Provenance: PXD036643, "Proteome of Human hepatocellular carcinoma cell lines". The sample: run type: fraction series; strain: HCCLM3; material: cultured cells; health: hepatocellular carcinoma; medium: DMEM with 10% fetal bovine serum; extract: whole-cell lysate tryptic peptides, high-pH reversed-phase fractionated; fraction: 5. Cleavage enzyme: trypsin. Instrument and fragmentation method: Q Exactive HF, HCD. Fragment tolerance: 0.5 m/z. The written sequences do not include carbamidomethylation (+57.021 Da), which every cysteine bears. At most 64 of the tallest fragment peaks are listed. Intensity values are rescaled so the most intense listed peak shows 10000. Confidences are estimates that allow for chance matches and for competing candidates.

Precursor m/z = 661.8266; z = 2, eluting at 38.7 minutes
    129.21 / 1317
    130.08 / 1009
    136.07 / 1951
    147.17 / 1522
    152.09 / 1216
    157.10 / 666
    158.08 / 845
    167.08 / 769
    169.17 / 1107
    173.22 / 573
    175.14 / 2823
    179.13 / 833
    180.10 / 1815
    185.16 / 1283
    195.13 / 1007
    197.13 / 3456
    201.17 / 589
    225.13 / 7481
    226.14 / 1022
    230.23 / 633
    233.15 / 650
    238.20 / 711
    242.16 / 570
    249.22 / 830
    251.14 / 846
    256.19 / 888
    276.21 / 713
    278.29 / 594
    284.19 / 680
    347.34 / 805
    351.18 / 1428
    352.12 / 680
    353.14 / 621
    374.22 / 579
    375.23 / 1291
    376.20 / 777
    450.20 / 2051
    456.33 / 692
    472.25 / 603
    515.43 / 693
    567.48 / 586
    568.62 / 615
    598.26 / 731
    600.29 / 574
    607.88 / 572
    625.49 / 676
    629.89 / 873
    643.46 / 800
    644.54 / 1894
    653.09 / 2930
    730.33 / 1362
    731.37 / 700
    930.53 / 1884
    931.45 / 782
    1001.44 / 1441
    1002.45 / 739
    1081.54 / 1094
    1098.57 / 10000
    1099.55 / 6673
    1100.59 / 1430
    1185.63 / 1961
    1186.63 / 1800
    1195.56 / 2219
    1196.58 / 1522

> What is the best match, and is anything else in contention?
HSPASLSFASYR
Posterior probability: 99%

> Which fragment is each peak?
- 175.14: y1
- 643.46: y5
- 730.33: y6
- 930.53: y8
- 1001.44: y9
- 1098.57: y10
- 1185.63: y11
- 225.13: b2
- 157.10: y1-18
- 158.08: y1-17
- 1081.54: y10-17
- 375.23: b4-18
- 197.13: a2
- 653.09: prec-18^2
- 136.07: imm. Y
- 731.37: y6+i
- 931.45: y8+i
- 1002.45: y9+i
- 1099.55: y10+i
- 1186.63: y11+i

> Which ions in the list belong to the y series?
y1, y5, y6, y8, y9, y10 and y11.

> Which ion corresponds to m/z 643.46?
m/z 643.46: y5, the last 5 residues (FASYR), charge 1+.